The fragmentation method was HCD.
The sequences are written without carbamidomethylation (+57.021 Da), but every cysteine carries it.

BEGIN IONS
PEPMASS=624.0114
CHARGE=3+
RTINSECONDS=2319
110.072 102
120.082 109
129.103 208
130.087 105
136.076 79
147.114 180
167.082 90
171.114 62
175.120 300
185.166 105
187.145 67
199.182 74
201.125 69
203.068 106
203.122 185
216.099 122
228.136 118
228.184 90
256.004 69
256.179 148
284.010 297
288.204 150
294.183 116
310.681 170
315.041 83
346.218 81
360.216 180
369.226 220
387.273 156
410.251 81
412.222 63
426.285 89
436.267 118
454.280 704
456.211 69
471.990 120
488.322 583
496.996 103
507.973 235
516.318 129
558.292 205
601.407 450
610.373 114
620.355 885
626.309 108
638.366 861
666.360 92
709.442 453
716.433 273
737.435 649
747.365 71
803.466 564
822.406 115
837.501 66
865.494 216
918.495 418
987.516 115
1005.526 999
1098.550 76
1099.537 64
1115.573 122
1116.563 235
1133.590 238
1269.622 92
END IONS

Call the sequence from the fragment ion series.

Precursor m/z 624.0114, charge 3+, neutral mass 1869.012 Da.

y ladder (C-terminus first), start = water + proton (19.018):
y1 175.120: +156.102 = R
y2 288.204: +113.084 = L/I
y3 387.273: +99.069 = V
y4 488.322: +101.049 = T
y5 601.407: +113.085 = L/I
y6 716.433: +115.026 = D
y7 803.466: +87.033 = S
y8 918.495: +115.029 = D
y9 1005.526: +87.031 = S
y10 1133.590: +128.064 = Q
MH+ - last y ion: 736.43 = a gap that this step does not resolve

b series from the N-terminal end, starting value H+ (1.007):
b2 256.179: +255.172 = a gap that may be R + V (this step gives no order)
b4 454.280: +198.101 = a gap that may be P + T (this step gives no order)
b6 638.366: +184.086 = a gap that may be P + S (this step gives no order)
b7 737.435: +99.069 = V
b8 865.494: +128.059 = Q
b(n) 1269.622: +404.128 = a gap that this step does not resolve

Together the steps give [255.172 Da][198.101 Da][184.086 Da]VQSDSDLTVLR, with each open stretch written as its mass. L stands for leucine or isoleucine, which have the same mass.

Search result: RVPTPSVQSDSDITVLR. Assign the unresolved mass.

255.172 Da is RV, whose residues add up to 255.170.
198.101 Da is PT, whose residues add up to 198.100.
184.086 Da is PS, whose residues add up to 184.085.
Peptide mass: 1868.996 Da (calculated).

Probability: 99%
Annotation:
b2-NH3++: 120.082
y1: 175.120
internal TV: 201.125
internal SD: 203.068
internal QS: 216.099
internal VQ: 228.136
a2: 228.184
b2: 256.179
y2: 288.204
b6-H2O++: 310.681
b7-H2O++: 360.216
y3: 387.273
internal PSVQ: 412.222
a4: 426.285
b4-H2O: 436.267
b4: 454.280
y4: 488.322
y10-H2O++: 558.292
y5: 601.407
a6: 610.373
b6-H2O: 620.355
b12-H2O++: 626.309
b6: 638.366
a7: 709.442
y6: 716.433
b7: 737.435
y7: 803.466
a8: 837.501
b8: 865.494
y8: 918.495
y9-H2O: 987.516
y9: 1005.526
y10-H2O: 1115.573
y10-NH3: 1116.563
y10: 1133.590
b12: 1269.622